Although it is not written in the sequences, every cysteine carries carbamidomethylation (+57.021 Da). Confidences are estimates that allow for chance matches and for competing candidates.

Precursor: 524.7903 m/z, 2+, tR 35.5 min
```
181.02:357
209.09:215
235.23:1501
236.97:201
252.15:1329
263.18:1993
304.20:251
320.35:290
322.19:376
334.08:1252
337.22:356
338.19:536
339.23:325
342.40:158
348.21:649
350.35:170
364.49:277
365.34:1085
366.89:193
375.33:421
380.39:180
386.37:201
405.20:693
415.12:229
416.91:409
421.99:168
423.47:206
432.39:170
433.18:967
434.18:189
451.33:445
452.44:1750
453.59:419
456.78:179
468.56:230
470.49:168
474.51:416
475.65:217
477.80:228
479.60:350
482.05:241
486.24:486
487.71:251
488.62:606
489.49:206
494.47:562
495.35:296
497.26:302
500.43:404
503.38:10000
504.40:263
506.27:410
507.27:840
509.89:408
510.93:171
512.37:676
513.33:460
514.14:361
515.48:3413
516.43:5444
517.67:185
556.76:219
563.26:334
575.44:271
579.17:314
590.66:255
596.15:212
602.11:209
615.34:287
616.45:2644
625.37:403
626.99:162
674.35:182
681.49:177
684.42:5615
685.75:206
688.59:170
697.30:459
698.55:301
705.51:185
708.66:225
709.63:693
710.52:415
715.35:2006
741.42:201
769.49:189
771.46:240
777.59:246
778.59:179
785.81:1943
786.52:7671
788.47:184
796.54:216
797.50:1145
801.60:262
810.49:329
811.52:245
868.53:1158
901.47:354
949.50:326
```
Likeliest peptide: VYAVYNSVK[+6.0201]
Confidence: high
Other contenders: none close
PTMs: a heavy SILAC label on K9
Chemical formula: C43[13C]6H75N11O14
Theoretical neutral mass: 1047.5696 Da
Backbone bonds with an ion: 5 of 8
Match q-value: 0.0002
Protein match: Fibronectin type III domain-containing protein 3B (Fndc3b, Q6NWW9)
Protein's organism: Mus musculus
Peak labels: 786.52 (y7), 515.48 (precursor-H2O++), 616.45 (y5), 715.35 (y6), 263.18 (b2), 235.23 (a2 or y2-NH3), 252.15 (y2), 334.08 (b3), 868.53 (a8), 797.50 (b7), 433.18 (b4), 322.19 (y3-NH3), 949.50 (y8), 434.18 (b4 iso1)

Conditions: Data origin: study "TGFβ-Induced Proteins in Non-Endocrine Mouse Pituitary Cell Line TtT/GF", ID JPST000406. Sample source (organism): Mus musculus. Experimental condition: strain: TtT/GF; material: cultured cells; silac mix: vehicle (light) and TGFβ (heavy); fraction: fraction 21. Digestion enzyme: trypsin. Instrument: LTQ Orbitrap. Expect fragment mass errors of up to 0.5 m/z.